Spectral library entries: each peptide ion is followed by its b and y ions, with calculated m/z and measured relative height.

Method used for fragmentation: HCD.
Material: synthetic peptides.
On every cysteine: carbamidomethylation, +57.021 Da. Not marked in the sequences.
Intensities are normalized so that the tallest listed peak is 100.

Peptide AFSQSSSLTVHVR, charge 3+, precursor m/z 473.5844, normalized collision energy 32
175.119 56 y_1
206.127 13 y_3²⁺
219.113 45 b_2
255.661 6 y_4²⁺
274.187 22 y_2
306.145 5 b_3
306.185 8 y_5²⁺
362.727 9 y_6²⁺
406.243 12 y_7²⁺
411.246 65 y_3
449.759 12 y_8²⁺
493.275 36 y_9²⁺
510.315 51 y_4
557.304 7 y_10²⁺
600.820 17 y_11²⁺
611.362 100 y_5
724.446 40 y_6
811.478 53 y_7
898.510 46 y_8
985.543 83 y_9

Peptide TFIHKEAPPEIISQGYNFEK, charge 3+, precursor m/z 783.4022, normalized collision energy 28
147.113 11 y_1
249.123 26 b_2
276.155 6 y_2
362.207 5 b_3
423.224 6 y_3
462.751 13 b_8²⁺
499.266 11 b_4
511.277 9 b_9²⁺
537.267 8 y_4
543.267 11 y_9²⁺
575.798 71 b_10²⁺
627.361 5 b_5
632.340 83 b_11²⁺
688.882 18 b_12²⁺
700.330 11 y_5
732.398 9 b_13²⁺
756.404 13 b_6
757.352 47 y_6
761.383 29 y_13²⁺
827.441 30 b_7
885.410 23 y_7
925.470 8 y_16²⁺
972.442 100 y_8
994.000 13 y_17²⁺
1050.542 7 y_18²⁺
1085.526 48 y_9
1150.589 17 b_10
1198.610 13 y_10
1263.673 11 b_11
1376.757 6 b_12
1424.706 9 y_12

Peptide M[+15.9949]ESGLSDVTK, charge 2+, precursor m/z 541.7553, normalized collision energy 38
147.113 55 y_1
248.160 100 y_2
277.085 46 b_2
331.690 1 y_6²⁺
347.229 49 y_3
364.117 12 b_3
421.139 4 b_4
462.256 27 y_4
534.223 2 b_5
549.288 79 y_5
662.372 15 y_6
719.393 42 y_7
736.282 2 b_7
806.425 67 y_8
935.468 11 y_9

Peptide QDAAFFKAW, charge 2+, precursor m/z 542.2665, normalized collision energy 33
205.097 77 y_1
244.093 61 b_2
276.134 65 y_2
315.130 46 b_3
349.687 15 y_5²⁺
385.205 2 y_6²⁺
386.167 15 b_4
404.229 93 y_3
404.703 2 b_7²⁺
440.222 7 b_8²⁺
551.298 100 y_4
698.366 75 y_5
769.403 28 y_6
840.440 25 y_7
879.436 5 b_8
955.467 11 y_8

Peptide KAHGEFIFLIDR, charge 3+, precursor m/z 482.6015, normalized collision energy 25
169.103 1 b_3²⁺
175.119 14 y_1
200.139 1 b_2
202.119 2 y_3²⁺
258.661 10 y_4²⁺
262.135 2 b_5²⁺
290.146 15 y_2
332.195 24 y_5²⁺
335.669 26 b_6²⁺
337.198 3 b_3
388.737 3 y_6²⁺
392.211 68 b_7²⁺
394.220 1 b_4
403.230 98 y_3
462.271 1 y_7²⁺
465.745 40 b_8²⁺
516.314 90 y_4
522.287 13 b_9²⁺
523.262 6 b_5
578.829 1 b_10²⁺
623.833 1 y_10²⁺
636.343 1 b_11²⁺
659.351 1 y_11²⁺
663.382 100 y_5
670.331 39 b_6
776.466 5 y_6
783.415 32 b_7
923.535 1 y_7
930.483 14 b_8
1043.567 2 b_9
1052.578 1 y_8
1109.599 1 y_9

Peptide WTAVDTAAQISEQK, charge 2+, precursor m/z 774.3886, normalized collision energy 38
147.113 16 y_1
275.171 37 y_2
288.134 36 b_2
404.214 15 y_3
491.246 100 y_4
573.267 2 b_5
604.330 45 y_5
732.389 16 y_6
803.426 31 y_7
816.389 1 b_8
874.463 20 y_8
975.511 18 y_9
1090.537 23 y_10
1189.606 9 y_11
1260.643 12 y_12
1361.691 4 y_13